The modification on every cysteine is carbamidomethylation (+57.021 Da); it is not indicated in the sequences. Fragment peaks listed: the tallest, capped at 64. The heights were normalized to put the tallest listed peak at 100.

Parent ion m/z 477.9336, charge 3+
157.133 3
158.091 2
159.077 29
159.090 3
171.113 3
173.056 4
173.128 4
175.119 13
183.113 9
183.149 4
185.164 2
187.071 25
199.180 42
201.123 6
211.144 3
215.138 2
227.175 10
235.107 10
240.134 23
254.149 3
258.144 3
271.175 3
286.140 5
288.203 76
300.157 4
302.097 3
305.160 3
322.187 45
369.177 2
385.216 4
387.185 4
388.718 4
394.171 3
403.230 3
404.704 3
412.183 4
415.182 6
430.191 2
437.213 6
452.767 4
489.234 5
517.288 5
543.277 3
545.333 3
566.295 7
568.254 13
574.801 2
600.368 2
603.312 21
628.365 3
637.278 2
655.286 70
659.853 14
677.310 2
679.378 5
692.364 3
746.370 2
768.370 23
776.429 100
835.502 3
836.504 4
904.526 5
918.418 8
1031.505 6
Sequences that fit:
- ILGDEKPIYDIR | 99%
Modified residues: none
Chemical formula: C65H106N16O20
Precursor error: +1.4 ppm
Intensity explained: 54%
Species: Aquifex aeolicus
Observed mass: 1430.779 Da
Assigned peaks: 175.119 = y1 +R, 288.203 = y2 +I, 403.230 = y3 +D, 566.295 = y4 +Y, 679.378 = y5 +I, 776.429 = y6 +P, 388.718 = y6²⁺, 904.526 = y7 +K, 452.767 = y7²⁺, 517.288 = y8²⁺ +E, 574.801 = y9²⁺ +D, 603.312 = y10²⁺ +G, 659.853 = y11²⁺ +L, 227.175 = b2 +IL, 158.091 = y1-NH3, 271.175 = y2-NH3, 385.216 = y3-H2O, 199.180 = a2, 171.113 = int LG, 173.056 = int GD, 183.149 = int PI-CO, 211.144 = int PI, 240.134 = int EK-H2O, 258.144 = int EK, 286.140 = int LGD, 302.097 = int GDE, 415.182 = int LGDE, 430.191 = int GDEK, 489.234 = int PIYD

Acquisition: organism=Aquifex aeolicus. Sample conditions: strain: VF5; material: cells; medium: SME mineral medium with thiosulfate under H2/CO2; time: late exponential phase; extract: total protein extract (5% SDS), S-Trap digestion. Enzymatic digestion was performed using trypsin. Fragmentation by HCD; spectra measured on Q Exactive.